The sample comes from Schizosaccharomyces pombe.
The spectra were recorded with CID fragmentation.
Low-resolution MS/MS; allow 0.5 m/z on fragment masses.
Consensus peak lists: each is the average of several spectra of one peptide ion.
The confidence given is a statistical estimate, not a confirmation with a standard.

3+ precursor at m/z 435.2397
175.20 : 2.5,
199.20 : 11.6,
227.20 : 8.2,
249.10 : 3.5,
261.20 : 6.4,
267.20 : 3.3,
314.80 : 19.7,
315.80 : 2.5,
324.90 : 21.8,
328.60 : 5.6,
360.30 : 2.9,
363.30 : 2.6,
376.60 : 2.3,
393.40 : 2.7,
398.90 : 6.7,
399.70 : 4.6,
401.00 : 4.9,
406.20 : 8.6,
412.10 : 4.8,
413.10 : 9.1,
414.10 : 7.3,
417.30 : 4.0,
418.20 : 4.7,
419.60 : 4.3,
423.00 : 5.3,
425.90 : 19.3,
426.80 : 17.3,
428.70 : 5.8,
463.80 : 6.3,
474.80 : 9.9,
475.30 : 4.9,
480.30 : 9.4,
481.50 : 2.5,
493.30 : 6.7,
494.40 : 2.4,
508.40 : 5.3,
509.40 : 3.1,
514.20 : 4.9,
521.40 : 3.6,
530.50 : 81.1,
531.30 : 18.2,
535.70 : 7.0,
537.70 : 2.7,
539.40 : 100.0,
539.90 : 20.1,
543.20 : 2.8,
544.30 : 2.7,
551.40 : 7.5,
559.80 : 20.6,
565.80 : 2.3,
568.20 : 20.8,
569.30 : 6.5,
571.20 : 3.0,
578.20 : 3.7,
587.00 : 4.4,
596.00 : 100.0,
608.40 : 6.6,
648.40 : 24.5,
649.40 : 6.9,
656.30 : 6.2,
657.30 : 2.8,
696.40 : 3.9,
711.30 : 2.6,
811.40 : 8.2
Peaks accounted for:
- 480.30: y4
- 551.40: y5 +A
- 648.40: y6 +P
- 324.90: y6++
- 811.40: y7 +Y
- 406.20: y7++
- 474.80: y8++ +H
- 539.40: y9++ +E
- 596.00: y10++ +L
- 227.20: b2 +IL
- 493.30: b4 +EH
- 656.30: b5 +Y
- 413.10: b7++ +PA
- 530.50: y9-H2O++
- 199.20: a2
- 494.40: b4 13C
- 649.40: y6 13C
- 657.30: b5 13C
Peptide call: ILEHYPASVFK (confidence 99%)
Modifications: none
Formula: C63H94N14O16
Theoretical neutral mass: 1302.6972 Da
Matched intensity: 58%
Bonds covered: 7 of 10
Source protein: tRNA-specific adenosine deaminase subunit tad2 (tad2, O94642)